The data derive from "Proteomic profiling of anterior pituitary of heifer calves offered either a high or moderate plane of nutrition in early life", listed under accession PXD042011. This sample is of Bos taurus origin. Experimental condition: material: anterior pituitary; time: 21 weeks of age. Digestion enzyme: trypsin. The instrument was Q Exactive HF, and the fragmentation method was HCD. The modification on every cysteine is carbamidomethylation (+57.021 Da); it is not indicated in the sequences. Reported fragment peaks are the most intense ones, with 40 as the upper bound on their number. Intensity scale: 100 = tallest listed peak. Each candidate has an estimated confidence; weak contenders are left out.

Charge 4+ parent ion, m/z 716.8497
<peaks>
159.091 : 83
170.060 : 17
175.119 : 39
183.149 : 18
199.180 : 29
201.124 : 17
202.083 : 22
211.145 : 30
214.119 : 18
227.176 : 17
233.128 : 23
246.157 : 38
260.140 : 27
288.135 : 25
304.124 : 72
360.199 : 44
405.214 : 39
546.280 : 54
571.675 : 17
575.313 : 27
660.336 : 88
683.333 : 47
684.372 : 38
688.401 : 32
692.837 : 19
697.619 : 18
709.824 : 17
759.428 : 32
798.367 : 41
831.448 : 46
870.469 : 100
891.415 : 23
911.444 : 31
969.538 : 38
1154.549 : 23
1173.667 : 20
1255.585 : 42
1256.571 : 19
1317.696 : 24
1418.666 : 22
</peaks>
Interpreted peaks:
- 175.119: y1+
- 360.199: y3+
- 546.280: y4+
- 683.333: y5+
- 798.367: y6+
- 911.444: y7+
- 1154.549: y9+
- 1255.585: y10+
- 1418.666: y11+
- 709.824: y11++
- 891.415: y14++
- 405.214: b3+
- 660.336: b6+
- 870.469: b8+
- 969.538: b9+
- 183.149: int PL-CO
- 202.083: int NS
- 211.145: int PL
- 214.119: int VN
- 159.091: immonium W
Candidate: KFEPTGPLVNSEFYTGWLDHWGQR
Est. probability: 99%
Chemical formula: C134H186N34O37
Calculated mass: 2863.3718 Da
Precursor mass error: -0.7 ppm
Matched intensity: 60%
Bonds covered: 14 of 23
From protein: Beta-galactosidase (GLB1, Q58D55)
Position in protein: 256-279
Residues whose order the peaks leave open: K1-E3, P4-G6, P7-L8, S11-F13, G16-W17, G22-Q23